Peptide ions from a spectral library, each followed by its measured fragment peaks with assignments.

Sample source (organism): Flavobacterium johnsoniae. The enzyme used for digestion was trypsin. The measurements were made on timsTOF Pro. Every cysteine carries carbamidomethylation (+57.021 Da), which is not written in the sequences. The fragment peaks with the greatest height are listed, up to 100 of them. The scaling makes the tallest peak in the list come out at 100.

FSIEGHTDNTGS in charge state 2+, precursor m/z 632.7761
240.118	19	?
264.121	19	y3
330.180	18	b3-H2O
370.133	20	?
380.156	14	?
389.153	15	?
411.168	24	?
422.168	12	?
425.173	19	?
436.185	20	?
457.706	26	?
458.160	10	?
475.164	12	?
475.181	53	y5-H2O
475.216	11	?
478.213	21	?
485.719	17	?
487.231	17	?
489.716	30	?
497.212	8	?
501.217	22	b9²⁺
515.728	22	y10²⁺
516.235	23	?
524.257	9	?
529.230	41	?
541.229	12	?
542.225	19	?
542.737	18	b10-H2O²⁺
543.236	45	b10-NH3²⁺
551.739	20	b10²⁺
552.241	22	b10²⁺ 13C
557.254	24	?
565.225	20	?
571.250	13	b11-H2O²⁺
571.754	17	b11-H2O²⁺ 13C
576.222	12	y6-H2O
580.251	20	b11²⁺
584.749	19	?
594.234	12	y6
596.243	11	?
598.255	11	?
614.765	53	?
623.885	7	?
635.336	12	?
636.242	12	?
669.408	13	?
671.323	15	b6
728.332	17	?
731.297	12	y7
738.285	22	?
744.368	14	?
752.317	15	?
755.291	10	?
770.307	25	y8-H2O
771.286	66	y8-NH3
771.348	50	?
777.264	10	?
784.354	22	?
788.316	33	y8
791.331	12	?
802.327	15	?
812.351	10	?
813.308	17	?
820.287	11	?
825.356	11	?
838.299	17	?
854.370	15	?
864.324	11	?
869.378	13	b8-H2O
871.298	20	?
877.432	14	?
892.444	23	?
899.350	19	y9-H2O
902.325	15	?
911.935	7	?
914.423	12	?
917.360	100	y9
927.427	8	?
930.033	14	?
937.402	13	?
978.361	13	?
1002.440	10	?
1012.422	10	y10-H2O
1013.430	12	y10-NH3
1014.494	8	?
1028.406	7	?
1030.439	57	y10
1030.484	28	?
1058.487	23	?
1084.346	12	?
1088.427	9	?
1100.455	7	y11-NH3
1101.448	14	?
1103.498	18	?
1117.477	25	y11
1118.490	27	y11 13C
1130.436	10	?
1151.553	13	?
1159.497	28	b11
1164.496	10	?
Assignment confidence: secure, 99%

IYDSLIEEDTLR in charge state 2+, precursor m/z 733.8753
223.107	6	?
249.157	8	a2
249.216	7	?
277.154	21	b2
279.094	4	?
285.131	4	?
294.181	3	?
298.138	4	?
314.210	5	?
319.166	7	?
326.172	5	?
345.117	3	?
346.121	7	internal EDT
348.113	13	?
355.194	4	?
366.132	3	?
387.228	5	?
389.247	22	y3
390.522	3	?
392.180	26	b3
393.189	14	?
393.212	3	?
409.248	5	?
428.261	4	?
429.248	5	?
433.201	11	?
433.220	7	?
451.225	4	?
452.190	3	?
461.209	6	?
473.223	8	?
479.217	41	b4
482.221	3	?
485.269	4	?
489.194	5	?
502.260	4	?
504.275	11	y4
507.208	4	?
513.196	3	?
516.552	3	?
516.767	7	?
538.764	4	?
543.276	5	?
546.287	10	?
548.760	6	?
564.305	10	a5
564.360	5	?
567.803	6	?
571.303	5	?
574.287	24	b5-H2O
574.346	3	?
592.298	20	b5
597.272	3	?
615.304	3	y5-H2O
616.275	8	?
621.779	9	?
622.798	10	?
633.318	9	y5
634.323	15	?
660.356	4	?
668.319	7	y11-H2O²⁺
671.347	3	?
677.330	7	y11²⁺
678.393	16	?
686.365	5	?
687.378	3	?
689.376	5	?
694.274	4	?
703.257	7	?
707.353	3	?
712.378	6	?
712.467	4	?
715.314	7	?
723.336	3	?
725.877	6	?
726.376	8	?
735.860	4	?
762.359	53	y6
762.367	47	?
764.348	3	?
781.282	5	?
820.423	4	?
851.435	4	?
858.447	10	?
865.446	5	?
875.443	100	y7
875.791	5	?
964.532	3	?
966.801	8	?
988.534	17	y8
1016.472	3	?
1053.527	3	?
1075.558	23	y9
1146.561	4	?
1173.576	4	?
1190.588	47	y10
1202.580	3	?
1354.668	10	?
1466.750	34	?
1468.775	48	?
Assignment confidence: secure, 99%

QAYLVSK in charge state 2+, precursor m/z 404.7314
234.142	77	y2
277.153	20	internal YL
318.145	44	?
333.210	81	y3
333.231	9	?
334.220	14	?
345.156	100	b3-H2O
348.186	16	?
363.171	14	?
363.712	15	?
376.183	10	?
377.225	24	?
387.720	20	?
396.217	41	precursor-NH3²⁺
396.232	16	?
430.245	34	?
446.294	66	y4
453.242	12	?
458.226	27	?
458.239	69	b4-H2O
529.310	47	?
538.239	4	?
557.317	37	?
609.357	77	y5
627.327	25	?
628.303	13	?
644.332	15	b6-H2O
680.395	29	y6
702.447	4	?
778.329	5	?
813.426	8	?
Assignment confidence: secure, 99%